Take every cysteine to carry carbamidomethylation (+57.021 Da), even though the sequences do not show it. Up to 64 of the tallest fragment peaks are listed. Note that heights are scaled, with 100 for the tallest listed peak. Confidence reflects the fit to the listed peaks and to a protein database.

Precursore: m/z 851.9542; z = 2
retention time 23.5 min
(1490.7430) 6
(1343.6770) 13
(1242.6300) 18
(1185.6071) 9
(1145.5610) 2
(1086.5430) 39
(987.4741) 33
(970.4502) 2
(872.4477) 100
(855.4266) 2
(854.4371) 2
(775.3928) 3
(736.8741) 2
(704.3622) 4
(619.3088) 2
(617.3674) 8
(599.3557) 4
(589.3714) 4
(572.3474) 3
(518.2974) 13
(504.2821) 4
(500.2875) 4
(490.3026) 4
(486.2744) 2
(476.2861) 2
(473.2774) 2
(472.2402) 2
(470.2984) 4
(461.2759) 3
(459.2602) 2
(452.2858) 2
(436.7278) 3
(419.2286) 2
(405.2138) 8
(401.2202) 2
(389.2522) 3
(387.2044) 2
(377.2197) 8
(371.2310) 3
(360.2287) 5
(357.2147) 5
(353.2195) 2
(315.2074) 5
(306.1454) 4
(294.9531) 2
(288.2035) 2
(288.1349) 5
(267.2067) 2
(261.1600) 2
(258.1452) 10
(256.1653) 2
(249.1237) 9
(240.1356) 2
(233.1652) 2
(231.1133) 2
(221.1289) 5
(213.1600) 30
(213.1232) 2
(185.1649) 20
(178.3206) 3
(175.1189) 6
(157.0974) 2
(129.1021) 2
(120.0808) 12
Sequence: VLFTGVVDPAGEETIR
Probability correct: 0.99
PTMs: none | Monoisotopic mass: 1701.8938 Da | Share of listed intensity explained: 88% | Bonds covered: 13 of 15 | Observed mass: 1701.894 Da
Identified fragments: {"immonium F": 120.0808, "GV-28 internal": 129.1021, "GV internal": 157.0974, "y1": 175.1189, "a2": 185.1649, "b2": 213.1600, "FT-28 internal": 221.1289, "FT-18 internal": 231.1133, "LF-28 internal": 233.1652, "TGV-18 internal": 240.1356, "FT internal": 249.1237, "GVV internal": 256.1653, "TGV internal": 258.1452, "LF internal": 261.1600, "FTG-18 internal": 288.1349, "y2": 288.2035, "FTG internal": 306.1454, "TGVV internal": 357.2147, "b3": 360.2287, "y3": 389.2522, "FTGV internal": 405.2138, "LFTG internal": 419.2286, "y8(2+)": 436.7278, "b4": 461.2759, "a5": 490.3026, "b5-18": 500.2875, "b5": 518.2974, "a6": 589.3714, "b6-18": 599.3557, "b6": 617.3674, "y6": 704.3622, "y14-18(2+)": 736.8741, "y7": 775.3928, "y8-18": 854.4371, "y8-17": 855.4266, "y8": 872.4477, "y9-17": 970.4502, "y9": 987.4741, "y10": 1086.5430, "b12": 1185.6071, "y12": 1242.6300, "y13": 1343.6770, "y14": 1490.7430}

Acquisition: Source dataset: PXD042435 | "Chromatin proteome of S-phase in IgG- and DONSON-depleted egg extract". The sample comes from Xenopus laevis. Recorded for this sample: material: egg extract replicating chromatin; fraction: band 02. The protease here was trypsin. Instrument = Orbitrap Fusion Lumos.